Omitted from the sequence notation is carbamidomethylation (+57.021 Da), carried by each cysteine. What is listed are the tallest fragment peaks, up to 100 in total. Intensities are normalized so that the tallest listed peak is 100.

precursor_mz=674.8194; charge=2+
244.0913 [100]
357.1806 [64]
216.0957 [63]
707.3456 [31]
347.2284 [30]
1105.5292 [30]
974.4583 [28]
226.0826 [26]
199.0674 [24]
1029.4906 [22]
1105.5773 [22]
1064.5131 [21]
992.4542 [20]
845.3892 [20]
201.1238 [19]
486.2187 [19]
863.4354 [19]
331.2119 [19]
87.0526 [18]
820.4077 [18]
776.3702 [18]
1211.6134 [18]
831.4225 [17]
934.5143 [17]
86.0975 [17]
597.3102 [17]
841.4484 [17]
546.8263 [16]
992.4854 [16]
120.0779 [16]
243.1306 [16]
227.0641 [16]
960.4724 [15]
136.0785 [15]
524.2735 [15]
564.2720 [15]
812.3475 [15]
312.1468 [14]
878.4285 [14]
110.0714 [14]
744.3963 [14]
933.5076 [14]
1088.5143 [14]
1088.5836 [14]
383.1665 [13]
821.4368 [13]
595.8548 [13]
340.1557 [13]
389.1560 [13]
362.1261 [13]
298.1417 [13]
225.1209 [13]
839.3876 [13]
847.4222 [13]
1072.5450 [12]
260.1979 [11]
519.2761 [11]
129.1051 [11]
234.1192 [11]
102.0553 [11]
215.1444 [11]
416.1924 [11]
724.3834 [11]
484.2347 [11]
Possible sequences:
  QDIEDTASDAKR - probable
Mods: none; Calculated mass: 1347.6266 Da; Protein's organism: Homo sapiens; Precursor neutral mass: 1347.624 Da; Residues whose order the peaks leave open: Q1-D2, D5-R12
Labelled peaks:
m/z 244.0913: b2
m/z 357.1806: b3
m/z 216.0957: a2
m/z 1105.5292: y10
m/z 974.4583: y9-H2O
m/z 226.0826: b2-H2O
m/z 992.4542: y9
m/z 486.2187: b4
m/z 863.4354: y8
m/z 86.0975: immonium L/I
m/z 227.0641: b2-NH3
m/z 1088.5143: y10-NH3
m/z 340.1557: b3-NH3
m/z 102.0553: immonium E

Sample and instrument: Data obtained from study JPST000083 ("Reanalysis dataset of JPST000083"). The sample analysed here came from Homo sapiens. Deep proteome profiling of a human induced pluripotent stem cell line by single-shot LC-MS/MS on a two-meter monolithic silica C18 capillary column without prefractionation. there are no experimental groups. Recorded for this sample: strain: 414C2 induced pluripotent stem cell line; material: cells. Enzyme: trypsin. The experiment used TripleTOF 5600 as its mass spectrometer.